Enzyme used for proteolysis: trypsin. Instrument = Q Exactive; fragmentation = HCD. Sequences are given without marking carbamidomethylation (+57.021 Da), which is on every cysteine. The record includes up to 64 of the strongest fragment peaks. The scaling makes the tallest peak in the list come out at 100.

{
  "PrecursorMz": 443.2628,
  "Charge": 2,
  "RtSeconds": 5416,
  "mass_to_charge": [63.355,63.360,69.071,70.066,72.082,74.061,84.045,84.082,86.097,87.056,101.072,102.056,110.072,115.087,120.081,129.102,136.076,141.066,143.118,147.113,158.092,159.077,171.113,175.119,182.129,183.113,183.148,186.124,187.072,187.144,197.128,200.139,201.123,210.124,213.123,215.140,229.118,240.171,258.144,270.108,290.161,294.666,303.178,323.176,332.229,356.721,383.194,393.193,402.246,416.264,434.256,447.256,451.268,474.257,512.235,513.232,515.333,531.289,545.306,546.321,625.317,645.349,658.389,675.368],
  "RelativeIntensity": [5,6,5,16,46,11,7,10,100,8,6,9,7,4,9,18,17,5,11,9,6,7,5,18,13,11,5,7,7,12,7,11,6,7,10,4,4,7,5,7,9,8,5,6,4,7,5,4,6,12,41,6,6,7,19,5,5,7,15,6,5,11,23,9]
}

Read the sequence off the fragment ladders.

The precursor, m/z 443.2628 with charge state 2+, has neutral mass 884.511 Da.

y series read C-terminus first; origin at water plus a proton (19.018):
y1 175.119: +156.101 = R
y2 303.178: +128.059 = Q
y3 416.264: +113.086 = L/I
y4 545.306: +129.042 = E
y5 658.389: +113.083 = L/I
Gap between the last y ion and the whole peptide (MH+): 227.13 = a gap that fits A + R, or L/I + N, or Q + V (order open)

These singly charged ions give only part of the sequence: [227.13 Da]LELQR. Any L could be I.

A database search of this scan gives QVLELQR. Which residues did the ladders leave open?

The gap of 227.13 is QV, calculated 227.127.
Total: 884.508 Da calculated, 884.511 Da from the precursor.

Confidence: high, 95%
Interpreted peaks:
- immonium L/I, 86.097
- immonium V, 72.082
- precursor-H2O^2, 434.256
- y5, 658.389
- y1, 175.119
- y4, 545.306
- y3, 416.264
- a2, 200.139
- immonium E, 102.056
- immonium E-H2O, 84.045
- b2-H2O, 210.124
- a1, 101.072
- y1-NH3, 158.092
- y2, 303.178